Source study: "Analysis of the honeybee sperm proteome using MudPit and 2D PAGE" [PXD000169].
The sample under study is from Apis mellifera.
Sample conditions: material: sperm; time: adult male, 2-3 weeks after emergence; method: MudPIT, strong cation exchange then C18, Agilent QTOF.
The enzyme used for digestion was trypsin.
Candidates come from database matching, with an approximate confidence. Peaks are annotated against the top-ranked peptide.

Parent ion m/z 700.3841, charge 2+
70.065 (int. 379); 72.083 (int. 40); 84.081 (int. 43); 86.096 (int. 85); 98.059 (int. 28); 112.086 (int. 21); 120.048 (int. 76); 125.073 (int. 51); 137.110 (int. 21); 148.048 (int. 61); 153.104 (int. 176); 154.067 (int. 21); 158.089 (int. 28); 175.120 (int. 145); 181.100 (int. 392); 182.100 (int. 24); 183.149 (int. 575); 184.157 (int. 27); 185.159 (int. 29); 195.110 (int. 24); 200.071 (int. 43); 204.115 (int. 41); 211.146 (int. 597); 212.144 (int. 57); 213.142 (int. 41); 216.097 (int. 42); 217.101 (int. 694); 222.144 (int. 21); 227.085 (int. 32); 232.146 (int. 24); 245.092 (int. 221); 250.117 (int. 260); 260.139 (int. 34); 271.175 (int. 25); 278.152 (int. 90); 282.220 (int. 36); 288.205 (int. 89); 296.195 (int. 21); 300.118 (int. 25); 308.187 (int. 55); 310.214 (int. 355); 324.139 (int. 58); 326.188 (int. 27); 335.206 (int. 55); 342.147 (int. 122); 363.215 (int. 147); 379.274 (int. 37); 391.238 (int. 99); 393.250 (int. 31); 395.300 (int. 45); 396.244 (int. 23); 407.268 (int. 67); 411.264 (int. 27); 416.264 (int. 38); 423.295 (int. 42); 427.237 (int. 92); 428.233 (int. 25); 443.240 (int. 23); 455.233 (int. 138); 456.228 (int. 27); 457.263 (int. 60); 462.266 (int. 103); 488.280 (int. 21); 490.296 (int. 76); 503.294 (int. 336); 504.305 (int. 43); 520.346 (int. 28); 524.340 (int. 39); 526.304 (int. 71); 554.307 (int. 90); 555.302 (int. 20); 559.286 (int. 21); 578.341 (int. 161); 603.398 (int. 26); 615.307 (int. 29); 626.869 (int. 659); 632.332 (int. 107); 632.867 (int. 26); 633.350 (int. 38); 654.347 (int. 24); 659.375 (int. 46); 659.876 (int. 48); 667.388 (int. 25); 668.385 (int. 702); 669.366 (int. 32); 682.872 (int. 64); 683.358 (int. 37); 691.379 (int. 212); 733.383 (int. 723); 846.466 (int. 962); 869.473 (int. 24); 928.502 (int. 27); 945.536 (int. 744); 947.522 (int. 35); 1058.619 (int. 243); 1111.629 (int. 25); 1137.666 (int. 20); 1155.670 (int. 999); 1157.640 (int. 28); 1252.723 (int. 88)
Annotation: 175.120 y1; 288.205 y2; 416.264 y3; 503.294 y4; 632.332 y5; 733.383 y6; 846.466 y7; 945.536 y8; 1058.619 y9; 1155.670 y10; 578.341 y10^2; 1252.723 y11; 626.869 y11^2; 245.092 b2; 342.147 b3; 455.233 b4; 554.307 b5; 667.388 b6; 158.089 y1-NH3; 271.175 y2-NH3; 615.307 y5-NH3; 928.502 y8-NH3; 1137.666 y10-H2O; 181.100 b2-CH4SO; 227.085 b2-H2O; 278.152 b3-CH4SO; 324.139 b3-H2O; 391.238 b4-CH4SO; 490.296 b5-CH4SO; 120.048 a1; 217.101 a2; 427.237 a4; 526.304 a5; 668.385 precursor-CH4SO^2; 691.379 precursor-H2O^2; 183.149 internal PL-CO; 195.110 internal PP; 211.146 internal PL; 216.097 internal SQ; 310.214 internal PLV; 407.268 internal PPLV; 423.295 internal PLVI; 520.346 internal PPLVI; 524.340 internal PLVIT; 70.065 Imm-P; 72.083 Imm-V; 86.096 Imm-L/I; 112.086 Imm-R-NH3; 182.100 b2-CH4SO M+1; 428.233 a4 M+1; 456.228 b4 M+1; 504.305 y4 M+1; 555.302 b5 M+1
Candidate: M(ox)PPLVITESQIR
Confidence in the match: 99%
Mods: oxidation on M1
Calculated mass: 1398.7541 Da
Precursor mass error: -0.3 ppm
Bonds covered: 11 of 11
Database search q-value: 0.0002
Order not shown by the fragments: none